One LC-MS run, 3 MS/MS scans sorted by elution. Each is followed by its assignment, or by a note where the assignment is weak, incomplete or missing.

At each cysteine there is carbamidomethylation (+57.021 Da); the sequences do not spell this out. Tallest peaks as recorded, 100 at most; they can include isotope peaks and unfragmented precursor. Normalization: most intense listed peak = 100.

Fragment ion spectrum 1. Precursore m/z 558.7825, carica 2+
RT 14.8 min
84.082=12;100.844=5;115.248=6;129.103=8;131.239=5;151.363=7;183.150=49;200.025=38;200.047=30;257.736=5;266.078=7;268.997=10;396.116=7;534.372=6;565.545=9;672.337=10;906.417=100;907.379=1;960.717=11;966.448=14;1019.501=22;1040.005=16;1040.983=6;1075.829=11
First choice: none found

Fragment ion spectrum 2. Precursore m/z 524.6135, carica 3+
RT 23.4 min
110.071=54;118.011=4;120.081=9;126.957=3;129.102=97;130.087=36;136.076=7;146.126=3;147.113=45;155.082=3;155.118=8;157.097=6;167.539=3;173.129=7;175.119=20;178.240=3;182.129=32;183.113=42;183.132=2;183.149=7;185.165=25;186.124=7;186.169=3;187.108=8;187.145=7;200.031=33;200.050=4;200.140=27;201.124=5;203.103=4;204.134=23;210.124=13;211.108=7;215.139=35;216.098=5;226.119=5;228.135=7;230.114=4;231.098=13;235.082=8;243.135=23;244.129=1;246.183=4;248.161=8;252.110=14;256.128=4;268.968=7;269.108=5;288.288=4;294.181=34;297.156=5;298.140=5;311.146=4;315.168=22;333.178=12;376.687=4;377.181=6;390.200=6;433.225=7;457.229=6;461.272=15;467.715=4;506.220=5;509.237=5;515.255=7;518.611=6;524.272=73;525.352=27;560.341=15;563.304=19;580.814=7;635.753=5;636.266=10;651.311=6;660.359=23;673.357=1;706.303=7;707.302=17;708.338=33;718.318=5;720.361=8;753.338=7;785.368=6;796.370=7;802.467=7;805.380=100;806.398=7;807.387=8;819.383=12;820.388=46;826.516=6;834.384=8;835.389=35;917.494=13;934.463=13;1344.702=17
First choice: no peptide assigned

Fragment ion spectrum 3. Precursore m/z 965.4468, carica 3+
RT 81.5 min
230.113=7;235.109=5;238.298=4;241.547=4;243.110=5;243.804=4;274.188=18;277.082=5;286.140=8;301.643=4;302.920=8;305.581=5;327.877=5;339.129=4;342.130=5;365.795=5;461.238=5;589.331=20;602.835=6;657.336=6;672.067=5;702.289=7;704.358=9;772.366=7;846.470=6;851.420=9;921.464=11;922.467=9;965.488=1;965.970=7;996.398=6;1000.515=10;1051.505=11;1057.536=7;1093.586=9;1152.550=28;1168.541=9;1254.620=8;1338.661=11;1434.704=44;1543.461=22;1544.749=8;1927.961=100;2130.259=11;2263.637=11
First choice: none found

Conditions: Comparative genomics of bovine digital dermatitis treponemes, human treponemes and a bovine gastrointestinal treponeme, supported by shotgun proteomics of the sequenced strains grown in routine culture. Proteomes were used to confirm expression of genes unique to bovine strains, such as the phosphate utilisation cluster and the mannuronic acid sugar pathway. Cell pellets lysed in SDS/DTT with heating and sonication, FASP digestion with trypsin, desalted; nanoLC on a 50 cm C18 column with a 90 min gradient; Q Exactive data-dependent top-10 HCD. Peptides were produced with trypsin as the protease. Tandem mass spectra were obtained on Q Exactive.